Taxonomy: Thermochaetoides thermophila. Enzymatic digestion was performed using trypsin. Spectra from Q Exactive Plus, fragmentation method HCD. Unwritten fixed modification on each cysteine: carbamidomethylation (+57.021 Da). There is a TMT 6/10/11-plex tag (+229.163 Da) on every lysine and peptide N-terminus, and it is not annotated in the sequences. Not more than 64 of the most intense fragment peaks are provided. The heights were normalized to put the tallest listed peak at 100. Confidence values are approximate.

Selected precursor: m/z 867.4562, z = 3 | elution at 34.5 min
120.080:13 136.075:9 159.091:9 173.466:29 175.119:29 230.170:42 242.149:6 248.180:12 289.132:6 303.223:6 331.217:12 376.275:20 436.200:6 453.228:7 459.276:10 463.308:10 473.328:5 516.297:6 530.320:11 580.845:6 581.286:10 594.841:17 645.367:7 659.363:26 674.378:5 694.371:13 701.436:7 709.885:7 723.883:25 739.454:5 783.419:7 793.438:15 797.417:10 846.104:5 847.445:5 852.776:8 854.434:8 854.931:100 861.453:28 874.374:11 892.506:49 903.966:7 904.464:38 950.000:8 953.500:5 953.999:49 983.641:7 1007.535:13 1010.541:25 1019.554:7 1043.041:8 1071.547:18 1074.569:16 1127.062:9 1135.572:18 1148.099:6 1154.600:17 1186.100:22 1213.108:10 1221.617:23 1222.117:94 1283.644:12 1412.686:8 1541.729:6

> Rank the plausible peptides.
#1 TQGWKEEEFDVVLQFMR [secure, 99%]

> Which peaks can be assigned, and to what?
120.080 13 imm(F)
136.075 9 unassigned
159.091 9 imm(W)
173.466 29 unassigned
175.119 29 y1
230.170 42 intact tag
242.149 6 internal-LQ
248.180 12 unassigned
289.132 6 y2-NH3
303.223 6 a1
331.217 12 b1
376.275 20 unassigned
436.200 6 y3-NH3
453.228 7 y3
459.276 10 b2
463.308 10 unassigned
473.328 5 unassigned
516.297 6 b3
530.320 11 b5^2
580.845 6 unassigned
581.286 10 y4
594.841 17 b6^2
645.367 7 unassigned
659.363 26 b7^2
674.378 5 unassigned
694.371 13 y5
701.436 7 unassigned
709.885 7 unassigned
723.883 25 b8^2
739.454 5 unassigned
783.419 7 unassigned
793.438 15 y6
797.417 10 b9^2
846.104 5 unassigned
847.445 5 unassigned
852.776 8 unassigned
854.434 8 unassigned
854.931 100 b10^2
861.453 28 precursor-H2O^3
874.374 11 unassigned
892.506 49 y7
903.966 7 unassigned
904.464 38 b11^2
950.000 8 y13^2
953.500 5 unassigned
953.999 49 b12^2
983.641 7 unassigned
1007.535 13 y8
1010.541 25 b13^2
1019.554 7 unassigned
1043.041 8 y14^2
1071.547 18 y15^2
1074.569 16 b14^2
1127.062 9 y16-NH3^2
1135.572 18 y16^2
1148.099 6 b15^2
1154.600 17 y9
1186.100 22 unassigned
1213.108 10 unassigned
1221.617 23 unassigned
1222.117 94 unassigned
1283.644 12 y10
1412.686 8 y11
1541.729 6 y12

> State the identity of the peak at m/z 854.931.
The annotation at m/z 854.931 is b10^2, which stands for the first 10 residues (TQGWKEEEFD), charge 2+.

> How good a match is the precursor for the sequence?
Theoretical m/z = 867.4576, thus error = -1.6 ppm.

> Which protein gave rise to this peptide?
Putative motor protein (CTHT_0010980, G0S0R6, Chaetomium thermophilum), residues 242 to 258.

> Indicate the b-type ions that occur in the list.
b1, b2, b3, b5, b6, b7, b8, b9, b10, b11, b12, b13, b14 and b15.